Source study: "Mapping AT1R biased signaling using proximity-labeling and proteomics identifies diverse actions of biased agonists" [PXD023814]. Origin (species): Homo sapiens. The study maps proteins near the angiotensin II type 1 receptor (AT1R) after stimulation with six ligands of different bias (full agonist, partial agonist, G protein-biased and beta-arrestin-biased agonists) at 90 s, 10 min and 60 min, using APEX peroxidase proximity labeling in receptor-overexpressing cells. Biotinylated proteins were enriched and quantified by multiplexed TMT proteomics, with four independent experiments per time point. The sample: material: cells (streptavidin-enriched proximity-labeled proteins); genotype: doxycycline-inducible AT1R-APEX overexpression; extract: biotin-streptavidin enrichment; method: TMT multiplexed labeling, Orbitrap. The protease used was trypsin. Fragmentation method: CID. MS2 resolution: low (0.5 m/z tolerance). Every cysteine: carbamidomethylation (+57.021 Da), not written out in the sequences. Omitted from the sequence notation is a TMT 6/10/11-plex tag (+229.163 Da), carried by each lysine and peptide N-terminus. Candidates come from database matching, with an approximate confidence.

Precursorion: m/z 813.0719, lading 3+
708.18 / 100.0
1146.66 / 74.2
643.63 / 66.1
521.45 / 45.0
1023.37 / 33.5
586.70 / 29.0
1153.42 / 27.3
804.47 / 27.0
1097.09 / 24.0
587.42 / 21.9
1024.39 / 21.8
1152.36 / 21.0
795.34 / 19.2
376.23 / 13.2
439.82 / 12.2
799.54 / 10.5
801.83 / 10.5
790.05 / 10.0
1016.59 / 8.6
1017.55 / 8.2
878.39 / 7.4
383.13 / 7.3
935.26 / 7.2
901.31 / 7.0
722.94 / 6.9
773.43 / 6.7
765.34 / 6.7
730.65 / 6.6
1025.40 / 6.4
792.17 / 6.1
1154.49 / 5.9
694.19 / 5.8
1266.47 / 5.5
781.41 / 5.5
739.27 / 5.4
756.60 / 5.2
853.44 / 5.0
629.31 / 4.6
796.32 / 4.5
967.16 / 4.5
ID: HGLEVIYMIEPIDEYCVQ (almost certain, 99%)
Modified residues: only the fixed ones
Chemical formula: C107[13C]4H170N23[15N]O33S2
Calculated mass: 2436.1908 Da
Mass error: +1.3 ppm
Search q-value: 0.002
Taxon: Homo sapiens
Cleavage: one end was not made by the enzyme
Peak annotations: 383.13: b5++ | 439.82: b6++ | 521.45: b7++ | 586.70: b8++ | 643.63: b9++ | 708.18: b10++ | 756.60: b11++ | 765.34: b5 | 795.34: y6-H2O | 796.32: y6-H2O iso1 | 878.39: b6 | 935.26: b14++ | 1016.59: b15++ | 1023.37: y8 | 1024.39: y8 iso1 | 1152.36: y9